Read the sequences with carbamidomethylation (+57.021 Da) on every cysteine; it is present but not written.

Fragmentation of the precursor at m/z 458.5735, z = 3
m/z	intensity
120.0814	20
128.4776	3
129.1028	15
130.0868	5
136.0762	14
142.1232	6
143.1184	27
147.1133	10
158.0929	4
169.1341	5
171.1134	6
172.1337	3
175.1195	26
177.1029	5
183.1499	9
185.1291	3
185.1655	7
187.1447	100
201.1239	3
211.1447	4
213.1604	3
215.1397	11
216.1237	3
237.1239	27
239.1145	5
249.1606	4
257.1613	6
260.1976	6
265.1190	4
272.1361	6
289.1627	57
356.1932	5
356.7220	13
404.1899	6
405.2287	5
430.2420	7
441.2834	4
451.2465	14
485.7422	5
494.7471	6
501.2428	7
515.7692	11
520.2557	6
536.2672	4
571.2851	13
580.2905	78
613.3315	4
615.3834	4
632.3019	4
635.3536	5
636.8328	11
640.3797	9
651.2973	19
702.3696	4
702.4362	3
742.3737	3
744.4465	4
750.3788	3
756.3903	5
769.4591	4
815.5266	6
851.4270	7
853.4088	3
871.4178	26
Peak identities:
* 175.1195 = y1 +R
* 289.1627 = y2 +N
* 404.1899 = y3 +D
* 632.3019 = y5 +LD
* 451.2465 = y7 2+ +LR
* 515.7692 = y8 2+ +E
* 580.2905 = y9 2+ +E
* 636.8328 = y10 2+ +I
* 215.1397 = b2 +TI
* 158.0929 = y1-NH3
* 272.1361 = y2-NH3
* 571.2851 = y9-H2O 2+
* 187.1447 = a2
Hits:
1. TIEELRLDDNR: 98%
Theoretical neutral mass: 1372.6947 Da
Mass error: +2.9 ppm
Intensity explained: 48%
Precursor neutral mass: 1372.699 Da

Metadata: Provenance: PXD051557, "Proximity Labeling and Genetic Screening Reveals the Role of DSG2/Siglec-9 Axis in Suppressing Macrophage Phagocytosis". Taxon: Homo sapiens. Sample details: strain: A375 melanoma cell line; material: cells; extract: streptavidin enrichment of biotinylated proteins. The proteins had been digested by trypsin. MS instrument: Q Exactive | fragmentation: HCD.